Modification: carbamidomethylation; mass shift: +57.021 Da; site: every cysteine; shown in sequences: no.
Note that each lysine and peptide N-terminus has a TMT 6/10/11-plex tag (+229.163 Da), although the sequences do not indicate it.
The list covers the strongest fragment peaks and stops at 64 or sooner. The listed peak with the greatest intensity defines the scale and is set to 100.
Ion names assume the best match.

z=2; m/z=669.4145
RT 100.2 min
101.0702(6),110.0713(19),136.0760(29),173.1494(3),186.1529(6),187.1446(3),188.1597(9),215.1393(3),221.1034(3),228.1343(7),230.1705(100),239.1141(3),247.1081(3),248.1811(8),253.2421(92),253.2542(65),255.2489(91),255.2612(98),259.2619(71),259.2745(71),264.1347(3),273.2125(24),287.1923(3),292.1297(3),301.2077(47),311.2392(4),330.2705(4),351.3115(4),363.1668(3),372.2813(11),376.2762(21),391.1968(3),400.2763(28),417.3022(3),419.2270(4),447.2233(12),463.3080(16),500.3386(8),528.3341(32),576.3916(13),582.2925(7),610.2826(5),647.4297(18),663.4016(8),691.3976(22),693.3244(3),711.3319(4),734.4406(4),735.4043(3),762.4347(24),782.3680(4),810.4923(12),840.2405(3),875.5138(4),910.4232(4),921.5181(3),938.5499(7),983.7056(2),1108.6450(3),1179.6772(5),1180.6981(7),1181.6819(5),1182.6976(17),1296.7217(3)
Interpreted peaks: 376.28 (y1 +K), 463.31 (y2 +S), 576.39 (y3 +L), 647.43 (y4 +A), 810.49 (y5 +Y), 938.55 (y6 +Q), 301.21 (b1 +A), 400.28 (b2 +V), 528.33 (b3 +Q), 691.40 (b4 +Y), 762.43 (b5 +A), 875.51 (b6 +L), 921.52 (y6-NH3), 273.21 (a1), 372.28 (a2), 500.34 (a3), 663.40 (a4), 734.44 (a5), 363.17 (internal-QYA), 391.20 (internal-VQY), 101.07 (imm Q), 136.08 (imm Y), 230.17 (tag ion)
Ranked matches: {"AVQYALSK": "99%"}
Chemical formula: C56[13C]8H106N12[15N]2O16
Precursor mass error: +1.8 ppm
Backbone bonds with an ion: 7 of 7
Organism: Mytilus galloprovincialis
Measured neutral mass: 1336.814 Da
Another precursor seems to contribute: GCYTAQYEHTILLRPTCK (4+, m/z 668.11): 447.22 (b2), 610.28 (b3), 711.33 (b4), 782.37 (b5), 910.42 (b6)

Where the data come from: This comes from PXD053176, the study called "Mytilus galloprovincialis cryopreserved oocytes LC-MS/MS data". The sample was prepared from Mytilus galloprovincialis. Recorded for this sample: material: oocytes; multiplexed conditions: seawater control, DMSO 1.5 M, ethylene glycol 1.5 M, each cryoprotectant with flash freezing or monitored slow freezing; fraction: 6. Proteolysis was carried out with trypsin. The instrument used was LTQ Orbitrap Elite.